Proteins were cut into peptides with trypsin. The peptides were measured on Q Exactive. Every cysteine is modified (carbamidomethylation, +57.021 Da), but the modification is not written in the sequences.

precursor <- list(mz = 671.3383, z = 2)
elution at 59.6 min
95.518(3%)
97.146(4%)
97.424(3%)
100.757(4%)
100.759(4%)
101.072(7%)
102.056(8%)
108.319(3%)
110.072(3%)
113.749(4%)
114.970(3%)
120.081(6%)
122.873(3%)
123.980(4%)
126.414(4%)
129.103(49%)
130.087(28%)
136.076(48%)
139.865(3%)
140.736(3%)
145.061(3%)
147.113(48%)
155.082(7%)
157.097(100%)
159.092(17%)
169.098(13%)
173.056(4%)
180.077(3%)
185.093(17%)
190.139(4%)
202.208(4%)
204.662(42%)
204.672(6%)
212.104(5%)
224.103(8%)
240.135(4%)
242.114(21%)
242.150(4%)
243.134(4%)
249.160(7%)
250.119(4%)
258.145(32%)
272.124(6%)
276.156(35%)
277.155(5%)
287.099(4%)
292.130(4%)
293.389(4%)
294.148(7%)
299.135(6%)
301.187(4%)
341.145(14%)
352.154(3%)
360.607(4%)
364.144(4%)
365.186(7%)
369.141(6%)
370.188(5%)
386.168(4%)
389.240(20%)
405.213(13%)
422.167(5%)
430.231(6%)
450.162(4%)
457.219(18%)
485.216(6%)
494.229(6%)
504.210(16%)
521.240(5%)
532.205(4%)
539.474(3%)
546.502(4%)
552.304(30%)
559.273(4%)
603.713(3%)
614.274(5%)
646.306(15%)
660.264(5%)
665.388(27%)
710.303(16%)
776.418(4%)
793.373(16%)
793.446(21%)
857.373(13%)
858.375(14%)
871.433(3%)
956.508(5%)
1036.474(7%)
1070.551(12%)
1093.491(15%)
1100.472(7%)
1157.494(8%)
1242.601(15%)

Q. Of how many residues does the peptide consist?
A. It has 11 residues.

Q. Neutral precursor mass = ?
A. Subtract 1.00728 from the m/z and multiply the result by 2: 1340.662 Da.

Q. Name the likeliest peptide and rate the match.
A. VGDNYQLYIEK, probability 0.99

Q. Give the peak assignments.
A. b2+ at 157.097, a2+ at 129.103, imm. Y at 136.076, y1+ at 147.113, y2+ at 276.156, y2-H2O+ at 258.145, y4+ at 552.304, y1-NH3+ at 130.087, y5+ at 665.388, y6+ at 793.446, y3+ at 389.240, y10+ at 1242.601, internal-YQL at 405.213, y8+ at 1070.551, imm. E at 102.056, imm. Q at 101.072, internal-LY-CO at 249.160, b4-NH3+ at 369.141, b3+ at 272.124, b6-NH3+ at 660.264, y7+ at 956.508, internal-LY at 277.155, internal-QL at 242.150, internal-IE at 243.134, internal-GDN at 287.099, b5-NH3+ at 532.205, internal-GDNY at 450.162, internal-YQ at 292.130, internal-GD at 173.056, y6-NH3+ at 776.418, b4+ at 386.168, internal-GD-CO at 145.061

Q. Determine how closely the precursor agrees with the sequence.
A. theoretical_mz=671.3379; error=+0.6 ppm.